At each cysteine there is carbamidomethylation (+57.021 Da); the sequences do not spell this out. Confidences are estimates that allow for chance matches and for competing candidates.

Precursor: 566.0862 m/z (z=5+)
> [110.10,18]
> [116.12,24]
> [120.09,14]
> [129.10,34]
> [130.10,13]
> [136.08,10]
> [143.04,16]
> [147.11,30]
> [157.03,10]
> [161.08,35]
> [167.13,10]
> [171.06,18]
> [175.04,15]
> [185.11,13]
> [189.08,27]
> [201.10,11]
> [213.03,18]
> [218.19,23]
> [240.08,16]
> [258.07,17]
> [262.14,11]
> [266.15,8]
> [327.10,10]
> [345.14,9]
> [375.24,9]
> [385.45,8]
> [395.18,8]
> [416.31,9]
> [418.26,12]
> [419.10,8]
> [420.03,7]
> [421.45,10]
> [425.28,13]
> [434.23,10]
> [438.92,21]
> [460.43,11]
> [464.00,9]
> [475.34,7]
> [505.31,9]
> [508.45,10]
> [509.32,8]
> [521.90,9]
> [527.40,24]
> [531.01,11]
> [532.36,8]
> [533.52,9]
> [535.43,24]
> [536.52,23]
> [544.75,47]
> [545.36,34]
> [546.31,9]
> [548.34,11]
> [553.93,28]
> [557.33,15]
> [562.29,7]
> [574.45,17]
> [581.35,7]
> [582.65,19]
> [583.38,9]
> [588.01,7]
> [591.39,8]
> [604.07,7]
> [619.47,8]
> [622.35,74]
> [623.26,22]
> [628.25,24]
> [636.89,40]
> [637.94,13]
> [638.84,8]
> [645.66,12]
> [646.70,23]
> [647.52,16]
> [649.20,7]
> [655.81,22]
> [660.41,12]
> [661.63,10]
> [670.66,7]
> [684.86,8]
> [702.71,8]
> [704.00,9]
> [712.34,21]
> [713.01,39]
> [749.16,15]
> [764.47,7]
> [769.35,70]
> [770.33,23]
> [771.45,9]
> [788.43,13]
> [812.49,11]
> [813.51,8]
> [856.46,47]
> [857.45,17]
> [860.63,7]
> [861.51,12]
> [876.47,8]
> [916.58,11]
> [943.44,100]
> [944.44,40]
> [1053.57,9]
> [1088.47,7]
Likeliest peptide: EQGHKGQEPDPSLLEQHKQLEAEAK (confidence 99%)
PTMs: none
Elemental formula: C120H192N36O43
Theoretical neutral mass: 2825.3944 Da
Share of listed intensity explained: 24%
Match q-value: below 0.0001
Protein match: Pre-B-cell leukemia transcription factor-interacting protein 1 (Pbxip1, Q3TVI8)
Position in protein: 368-392
Precursor neutral mass: 2825.395 Da
Interpreted peaks: 110.10: imm. H, 129.10: y1-H2O, 147.11: y1, 218.19: y2, 240.08: b2-H2O, 258.07: b2, 418.26: y4, 434.23: b4-H2O, 475.34: y12³⁺, 553.93: b10²⁺, 562.29: b5-H2O, 636.89: b12-H2O²⁺, 660.41: y6, 702.71: b13²⁺, 712.34: y12²⁺, 769.35: y13²⁺, 788.43: y7, 812.49: y14²⁺, 876.47: b8-H2O, 916.58: y8, 1053.57: y9, 1088.47: b10-H2O

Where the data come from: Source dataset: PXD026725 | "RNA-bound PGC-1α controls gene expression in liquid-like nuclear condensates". This one is from Mus musculus. The study asks how the C-terminal domain of the transcriptional coactivator PGC-1α binds RNA and assembles protein complexes in muscle cells. Recombinant His-tagged PGC-1α CTD was used to pull down interacting proteins from C2C12 myotube nuclear extracts, with or without RNase treatment, against no-bait controls; TMT proteomics was also performed. Enzyme used for proteolysis: trypsin. Fragment masses are of low resolution, good to about 0.5 m/z.